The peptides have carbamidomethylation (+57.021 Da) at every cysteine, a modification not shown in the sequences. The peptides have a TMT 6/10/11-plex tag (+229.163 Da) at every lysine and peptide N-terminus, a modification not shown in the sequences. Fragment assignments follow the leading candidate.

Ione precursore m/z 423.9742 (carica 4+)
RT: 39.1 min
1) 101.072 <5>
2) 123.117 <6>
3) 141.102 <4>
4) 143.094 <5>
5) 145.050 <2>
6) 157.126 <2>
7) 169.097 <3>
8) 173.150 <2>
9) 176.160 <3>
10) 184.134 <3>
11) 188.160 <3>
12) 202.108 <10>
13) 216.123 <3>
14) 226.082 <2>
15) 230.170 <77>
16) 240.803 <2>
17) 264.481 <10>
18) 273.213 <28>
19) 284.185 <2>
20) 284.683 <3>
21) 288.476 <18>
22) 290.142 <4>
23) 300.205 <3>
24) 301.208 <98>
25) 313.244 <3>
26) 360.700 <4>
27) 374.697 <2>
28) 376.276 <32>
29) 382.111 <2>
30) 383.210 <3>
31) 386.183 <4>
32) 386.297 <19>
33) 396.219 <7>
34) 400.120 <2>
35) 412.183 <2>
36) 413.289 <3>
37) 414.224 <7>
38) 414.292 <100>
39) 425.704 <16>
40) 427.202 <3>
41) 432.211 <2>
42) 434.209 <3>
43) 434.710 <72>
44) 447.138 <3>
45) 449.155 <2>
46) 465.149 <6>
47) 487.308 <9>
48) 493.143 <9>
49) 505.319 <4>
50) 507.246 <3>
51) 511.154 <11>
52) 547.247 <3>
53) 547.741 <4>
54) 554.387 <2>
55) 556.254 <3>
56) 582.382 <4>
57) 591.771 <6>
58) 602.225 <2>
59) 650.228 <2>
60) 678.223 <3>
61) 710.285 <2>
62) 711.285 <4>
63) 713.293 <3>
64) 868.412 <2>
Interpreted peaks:
- 376.276: y1 +K
- 386.183: y4^2+ +PME[Cation:Ca]
- 868.412: y5 +P
- 434.710: y5^2+
- 556.254: y7^2+ +QD
- 591.771: y8^2+ +A
- 301.208: b1 +A
- 414.292: b2 +L
- 582.382: b4 +PA
- 425.704: y5-18^2+
- 547.247: y7-18^2+
- 547.741: y7-17^2+
- 273.213: a1
- 386.297: a2
- 554.387: a4
- 141.102: internal-PA-28
- 169.097: internal-PA
- 412.183: internal-PAQD
- 493.143: internal-PPME[Cation:Ca]
- 101.072: immonium Q
- 230.170: tag ion
Match: ALPAQDPPMEK + a calcium ion in place of two protons (+37.947 Da) (site open)
How sure: 0.90

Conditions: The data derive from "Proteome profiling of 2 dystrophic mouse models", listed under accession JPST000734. Source species: Mus musculus. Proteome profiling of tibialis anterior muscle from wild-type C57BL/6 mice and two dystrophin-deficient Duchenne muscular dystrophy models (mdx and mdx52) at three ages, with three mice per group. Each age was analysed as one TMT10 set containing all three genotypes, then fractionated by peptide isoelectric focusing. Experimental condition: strain: C57BL/6 background; material: tibialis anterior muscle; health: mixed: healthy and Duchenne muscular dystrophy models; time: 16 weeks of age; multiplexed genotypes: wild type, mdx, mdx52 (3 mice each); fraction: IEF fraction 44. The proteins were cleaved with trypsin. How were the spectra acquired? On Q Exactive, using HCD.